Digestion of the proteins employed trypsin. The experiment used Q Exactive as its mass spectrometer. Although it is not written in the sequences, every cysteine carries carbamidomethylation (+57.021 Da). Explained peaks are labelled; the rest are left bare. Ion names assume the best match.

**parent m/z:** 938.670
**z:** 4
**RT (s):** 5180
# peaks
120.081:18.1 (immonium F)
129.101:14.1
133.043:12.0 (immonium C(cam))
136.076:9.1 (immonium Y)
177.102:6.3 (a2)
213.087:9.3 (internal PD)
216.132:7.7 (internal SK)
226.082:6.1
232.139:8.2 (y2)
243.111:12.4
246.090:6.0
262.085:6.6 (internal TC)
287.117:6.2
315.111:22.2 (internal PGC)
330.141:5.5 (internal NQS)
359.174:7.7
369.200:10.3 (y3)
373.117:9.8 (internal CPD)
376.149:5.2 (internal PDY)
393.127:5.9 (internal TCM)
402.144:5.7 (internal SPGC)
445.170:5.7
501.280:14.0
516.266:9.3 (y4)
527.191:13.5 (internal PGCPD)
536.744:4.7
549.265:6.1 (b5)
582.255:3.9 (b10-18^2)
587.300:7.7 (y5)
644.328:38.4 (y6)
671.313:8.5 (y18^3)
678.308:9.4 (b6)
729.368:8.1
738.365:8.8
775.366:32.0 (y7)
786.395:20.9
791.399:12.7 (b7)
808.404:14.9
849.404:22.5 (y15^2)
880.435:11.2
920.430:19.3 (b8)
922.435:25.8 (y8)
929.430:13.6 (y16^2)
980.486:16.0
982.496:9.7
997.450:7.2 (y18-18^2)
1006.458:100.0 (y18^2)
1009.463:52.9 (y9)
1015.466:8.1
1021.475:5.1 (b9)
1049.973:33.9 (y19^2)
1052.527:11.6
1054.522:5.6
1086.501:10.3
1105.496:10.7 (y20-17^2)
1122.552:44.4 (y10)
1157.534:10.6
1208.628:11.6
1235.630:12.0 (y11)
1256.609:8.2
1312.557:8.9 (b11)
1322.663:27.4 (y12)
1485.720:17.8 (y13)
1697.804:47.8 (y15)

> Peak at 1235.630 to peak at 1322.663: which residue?
A difference of 87.033 is observed; it matches serine (S), residue mass 87.032.

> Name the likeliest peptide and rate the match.
GFSKEELETCMVNQSPGCPDYSILSFMGAFHGR
Reliability: 99%
Another precursor seems to contribute: NMITGTAPLDGCILVVAANDGPMPQTR, 3+, precursor 938.13. Ions: b2 246.090, b3 359.174, y4 501.280, y6 729.368, y7 786.395, y10 1086.501, y11 1157.534, y12 1256.609